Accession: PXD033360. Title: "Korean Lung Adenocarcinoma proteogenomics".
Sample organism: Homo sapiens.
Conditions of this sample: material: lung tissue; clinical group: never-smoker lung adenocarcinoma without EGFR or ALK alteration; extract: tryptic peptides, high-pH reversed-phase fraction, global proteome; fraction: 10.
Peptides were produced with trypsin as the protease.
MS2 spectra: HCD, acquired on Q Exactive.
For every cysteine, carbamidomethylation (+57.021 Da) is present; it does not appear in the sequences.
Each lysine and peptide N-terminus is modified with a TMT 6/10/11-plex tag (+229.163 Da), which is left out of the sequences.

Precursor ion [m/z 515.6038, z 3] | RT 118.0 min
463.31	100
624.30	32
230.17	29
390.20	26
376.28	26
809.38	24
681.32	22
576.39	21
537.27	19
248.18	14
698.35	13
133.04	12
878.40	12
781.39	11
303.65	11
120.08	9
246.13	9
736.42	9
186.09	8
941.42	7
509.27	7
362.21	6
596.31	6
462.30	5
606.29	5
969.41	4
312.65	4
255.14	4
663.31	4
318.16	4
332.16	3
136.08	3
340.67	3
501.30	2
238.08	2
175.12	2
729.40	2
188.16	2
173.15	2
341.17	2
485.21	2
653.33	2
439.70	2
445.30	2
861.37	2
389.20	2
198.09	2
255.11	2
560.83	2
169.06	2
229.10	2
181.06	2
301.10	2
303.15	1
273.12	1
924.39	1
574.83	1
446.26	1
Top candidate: CFSGQCISK, 99%
PTMs: only the fixed ones; Calculated monoisotopic mass: 1543.7893 Da; Share of listed intensity explained: 76%; Backbone bonds with an ion: 8 of 8; Source protein: Complement component C7 (C7, P10643); Location: 91-99; Species: Homo sapiens; Order not shown by the fragments: none
Assigned peaks:
y1 376.28
y2 463.31
y3 576.39
y4 736.42
b1 390.20
b2 537.27
b3 624.30
b4 681.32
b5 809.38
b6 969.41
y2-H2O 445.30
b3-H2O 606.29
b4-H2O 663.31
a1 362.21
a2 509.27
a3 596.31
a4 653.33
a5 781.39
a6 941.42
int. GQ 186.09
int. SGQ-H2O 255.11
int. SGQ 273.12
F immonium 120.08
C(cam) immonium 133.04
whole tag 230.17